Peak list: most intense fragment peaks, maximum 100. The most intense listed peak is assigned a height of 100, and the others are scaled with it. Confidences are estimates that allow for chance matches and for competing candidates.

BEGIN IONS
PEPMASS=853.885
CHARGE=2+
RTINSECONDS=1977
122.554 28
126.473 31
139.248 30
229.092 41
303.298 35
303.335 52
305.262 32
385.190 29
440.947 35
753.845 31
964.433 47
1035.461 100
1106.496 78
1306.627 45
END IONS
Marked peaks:
| m/z | ion |
|---|---|
| 229.092 | b2 |
| 964.433 | y9 |
| 1035.461 | y10 |
| 1106.496 | y11 |
| 1306.627 | y13 |
Proposed peptides:
- NNGDSLAATNSNNSAEK (highly likely, 90%)
Chemical formula: C65H107N23O31
Calculated monoisotopic mass: 1705.7503 Da
Measured neutral mass: 1705.755 Da

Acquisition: Enzyme: trypsin. Peptides were fragmented with HCD.